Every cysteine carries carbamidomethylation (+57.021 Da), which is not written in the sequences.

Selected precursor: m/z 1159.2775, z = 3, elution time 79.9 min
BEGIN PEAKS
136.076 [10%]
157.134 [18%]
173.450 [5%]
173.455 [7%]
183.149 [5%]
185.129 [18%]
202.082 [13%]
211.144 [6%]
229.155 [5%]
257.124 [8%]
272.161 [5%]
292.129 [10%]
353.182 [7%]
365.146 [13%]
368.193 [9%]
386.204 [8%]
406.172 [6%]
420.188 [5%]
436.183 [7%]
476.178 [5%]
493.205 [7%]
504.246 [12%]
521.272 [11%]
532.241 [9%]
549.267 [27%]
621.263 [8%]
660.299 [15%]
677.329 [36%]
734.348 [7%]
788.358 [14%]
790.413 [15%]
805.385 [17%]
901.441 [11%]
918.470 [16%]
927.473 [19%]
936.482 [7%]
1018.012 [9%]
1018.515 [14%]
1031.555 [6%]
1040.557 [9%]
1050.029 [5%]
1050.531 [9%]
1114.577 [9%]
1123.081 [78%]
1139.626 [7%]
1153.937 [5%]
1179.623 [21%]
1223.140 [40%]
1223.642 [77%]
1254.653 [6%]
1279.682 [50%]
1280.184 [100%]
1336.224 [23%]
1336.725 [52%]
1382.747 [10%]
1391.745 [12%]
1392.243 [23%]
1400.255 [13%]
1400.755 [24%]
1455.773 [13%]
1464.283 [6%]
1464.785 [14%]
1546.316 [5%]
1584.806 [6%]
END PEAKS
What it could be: {"ALSNYQQILSLPIYSSLSDKDVLHICEQIK": "confident"}
Chemical formula: C155H251N39O49S
Calculated mass: 3474.8069 Da
Taxon: Sulfurospirillum multivorans
Ion assignments: Y immonium at 136.076, a2 at 157.134, LP-CO internal at 183.149, b2 at 185.129, SN internal at 202.082, LP internal at 211.144, QQ internal at 257.124, b3 at 272.161, YQ internal at 292.129, SNY internal at 365.146, b4-H2O at 368.193, b4 at 386.204, NYQ internal at 406.172, YQQ internal at 420.188, SNYQ internal at 493.205, a5 at 521.272, b5-NH3 at 532.241, b5 at 549.267, b6-NH3 at 660.299, b6 at 677.329, b7-NH3 at 788.358, y6 at 790.413, b7 at 805.385, b8-NH3 at 901.441, b8 at 918.470, y7 at 927.473, y16(2+) at 936.482, y17(2+) at 1018.012, y17(2+) 13C at 1018.515, b9 at 1031.555, y8 at 1040.557, y19-NH3(2+) at 1114.577, y19(2+) at 1123.081, y9 at 1139.626, y20(2+) at 1179.623, y21(2+) at 1223.140, y21(2+) 13C at 1223.642, y10 at 1254.653, y22(2+) at 1279.682, y22(2+) 13C at 1280.184, y23(2+) at 1336.224, y23(2+) 13C at 1336.725, y11 at 1382.747, b25-NH3(2+) at 1391.745, b25-NH3(2+) 13C at 1392.243, b25(2+) at 1400.255, b25(2+) 13C at 1400.755, y25-NH3(2+) at 1455.773, y25(2+) at 1464.283, y25(2+) 13C at 1464.785, y13 at 1584.806

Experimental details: Organisms in this study: Sulfurospirillum multivorans and Sulfurospirillum cavolei NBRC 109482. Sample conditions: material: cells; extract: crude extract, short SDS gel cleanup. The sample was digested using trypsin. Tandem mass spectra were obtained on Orbitrap Fusion by means of HCD fragmentation.